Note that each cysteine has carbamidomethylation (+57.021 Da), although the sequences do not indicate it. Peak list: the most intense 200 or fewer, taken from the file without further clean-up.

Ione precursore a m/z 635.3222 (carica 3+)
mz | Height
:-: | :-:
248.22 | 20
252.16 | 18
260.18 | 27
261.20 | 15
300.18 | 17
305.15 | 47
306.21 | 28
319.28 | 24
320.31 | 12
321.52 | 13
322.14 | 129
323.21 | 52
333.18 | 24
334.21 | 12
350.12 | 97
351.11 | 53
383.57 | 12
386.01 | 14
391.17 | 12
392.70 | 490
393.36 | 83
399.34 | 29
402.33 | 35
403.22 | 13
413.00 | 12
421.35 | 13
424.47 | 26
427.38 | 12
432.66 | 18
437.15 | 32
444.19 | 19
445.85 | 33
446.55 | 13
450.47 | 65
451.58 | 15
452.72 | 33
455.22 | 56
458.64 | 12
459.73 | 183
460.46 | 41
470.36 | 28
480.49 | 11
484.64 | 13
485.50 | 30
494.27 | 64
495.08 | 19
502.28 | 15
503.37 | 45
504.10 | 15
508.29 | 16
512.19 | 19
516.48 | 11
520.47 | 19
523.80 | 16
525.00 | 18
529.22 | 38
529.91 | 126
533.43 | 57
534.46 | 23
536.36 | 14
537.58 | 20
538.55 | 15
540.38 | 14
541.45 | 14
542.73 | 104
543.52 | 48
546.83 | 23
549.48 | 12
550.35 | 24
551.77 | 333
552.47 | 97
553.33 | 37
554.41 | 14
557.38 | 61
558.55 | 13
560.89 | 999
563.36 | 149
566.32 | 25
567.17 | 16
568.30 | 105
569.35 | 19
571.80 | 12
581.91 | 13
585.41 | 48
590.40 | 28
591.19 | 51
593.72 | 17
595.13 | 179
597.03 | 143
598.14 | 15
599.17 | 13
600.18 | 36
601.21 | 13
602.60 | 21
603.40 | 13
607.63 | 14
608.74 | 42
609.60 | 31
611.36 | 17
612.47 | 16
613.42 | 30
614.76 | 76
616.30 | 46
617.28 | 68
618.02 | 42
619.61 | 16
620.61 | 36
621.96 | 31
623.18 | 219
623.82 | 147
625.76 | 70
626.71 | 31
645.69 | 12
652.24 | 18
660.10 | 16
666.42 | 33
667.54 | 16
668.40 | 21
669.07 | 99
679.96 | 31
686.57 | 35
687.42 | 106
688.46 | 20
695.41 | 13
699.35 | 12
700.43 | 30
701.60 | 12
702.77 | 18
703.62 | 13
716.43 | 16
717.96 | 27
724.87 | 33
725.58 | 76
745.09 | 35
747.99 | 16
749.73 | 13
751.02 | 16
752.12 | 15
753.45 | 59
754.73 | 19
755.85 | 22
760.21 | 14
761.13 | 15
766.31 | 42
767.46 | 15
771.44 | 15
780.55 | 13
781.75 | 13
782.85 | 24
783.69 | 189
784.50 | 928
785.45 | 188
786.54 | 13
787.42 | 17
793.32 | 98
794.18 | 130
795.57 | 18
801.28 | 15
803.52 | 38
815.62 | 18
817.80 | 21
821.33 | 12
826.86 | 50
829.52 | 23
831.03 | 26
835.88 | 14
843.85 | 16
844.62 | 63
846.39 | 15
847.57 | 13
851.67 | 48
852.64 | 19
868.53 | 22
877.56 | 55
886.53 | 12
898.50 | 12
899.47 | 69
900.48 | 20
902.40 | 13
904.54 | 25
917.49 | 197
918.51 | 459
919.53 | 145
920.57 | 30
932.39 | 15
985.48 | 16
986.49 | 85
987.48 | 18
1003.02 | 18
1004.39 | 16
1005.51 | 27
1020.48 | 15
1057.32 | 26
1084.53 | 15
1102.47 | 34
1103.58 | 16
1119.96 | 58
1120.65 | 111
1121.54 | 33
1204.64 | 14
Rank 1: DTTHIK[Label:2H(4)]FASDPGCAFTK[Label:2H(4)]
Confidence: confident, 99%
Elemental formula: C83H118[2H]8N22O27S
Error: +3.3 ppm
Cleavages seen: 12 of 16
Protein's organism: Saccharomyces cerevisiae
Neutral mass: 1902.945 Da
Residues the ladder does not order: F7-A8, G12-C13, F15-K17
Ions assigned:
392.70,y7++
399.34,y3+
455.22,b4+
459.73,b8++
470.36,y4+
550.35,b5-H2O+
551.77,b15+++ or b10-H2O++
560.89,b10++
563.36,y15+++
568.30,b5+
569.35,b5+ iso1
597.03,y16+++
669.07,y12++
687.42,y6+
688.46,y6+ iso1
700.43,b6+
701.60,b6+ iso1
753.45,b14++
784.50,y7+
785.45,y7+ iso1
794.18,y14++
829.52,b7-H2O+
899.47,y8+
900.48,y8+ iso1
918.51,b8+
919.53,b8+ iso1
986.49,y9+
987.48,y9+ iso1
1005.51,b9+
1120.65,b10+
1121.54,b10+ iso1

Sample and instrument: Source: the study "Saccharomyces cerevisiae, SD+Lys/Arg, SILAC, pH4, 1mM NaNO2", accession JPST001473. Biological source: Saccharomyces cerevisiae. The study asks how nitrite-derived reactive nitrogen species impair yeast ethanol fermentation, focusing on tyrosine nitration of pyruvate decarboxylase Pdc1. For proteomics, a SILAC design was used: light-labelled untreated cells and heavy-labelled cells treated with 1 mM acidified nitrite for 1 h were mixed, separated by SDS-PAGE, and the gel slices were digested and analysed to find nitrated or aminotyrosine peptides. Protease used: trypsin. How were the spectra acquired? On LTQ Orbitrap, using CID. Low-resolution MS/MS; allow 0.5 m/z on fragment masses.